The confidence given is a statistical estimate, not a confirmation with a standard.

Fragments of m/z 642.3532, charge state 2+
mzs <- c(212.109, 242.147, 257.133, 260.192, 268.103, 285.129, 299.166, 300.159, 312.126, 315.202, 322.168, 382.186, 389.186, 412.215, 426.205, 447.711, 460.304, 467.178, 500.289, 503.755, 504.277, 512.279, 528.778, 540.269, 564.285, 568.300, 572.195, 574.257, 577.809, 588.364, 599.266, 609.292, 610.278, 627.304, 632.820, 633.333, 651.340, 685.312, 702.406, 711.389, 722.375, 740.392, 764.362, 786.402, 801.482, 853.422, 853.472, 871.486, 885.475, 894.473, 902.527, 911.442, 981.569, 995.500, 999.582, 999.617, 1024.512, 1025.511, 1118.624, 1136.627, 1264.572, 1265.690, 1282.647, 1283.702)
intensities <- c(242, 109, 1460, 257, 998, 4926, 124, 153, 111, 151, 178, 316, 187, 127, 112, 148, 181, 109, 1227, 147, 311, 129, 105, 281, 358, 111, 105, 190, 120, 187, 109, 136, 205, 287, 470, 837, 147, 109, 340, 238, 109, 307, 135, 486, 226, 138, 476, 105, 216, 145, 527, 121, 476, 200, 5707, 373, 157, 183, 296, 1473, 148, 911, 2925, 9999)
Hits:
1) FHPTVNQSILK - 0.99
Modified residues: none
Chemical formula: C59H94N16O16
Calculated mass: 1282.7034 Da
Error: -9.0 ppm
Explained intensity: 70%
Cleavages seen: 9 of 10
Measured neutral mass: 1282.692 Da
Labelled peaks: p at 1283.70, y9 at 999.58, b2 at 285.13, y10 at 1136.63, a2 at 257.13, y9^2 at 500.29, y8 at 902.53, y9-H2O at 981.57, b5-H2O at 564.29, y6 at 702.41, b3 at 382.19, y10-H2O at 1118.62, internal PTVNQS at 627.30, internal PTVNQ at 540.27, y2 at 260.19, y7 at 801.48, y5 at 588.36, b9 13C at 1025.51, y4 at 460.30, b9 at 1024.51, b8-NH3^2 at 447.71, b9-H2O^2 at 503.76, internal PTVN at 412.22, b8 at 911.44

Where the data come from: Proteolysis was carried out with trypsin.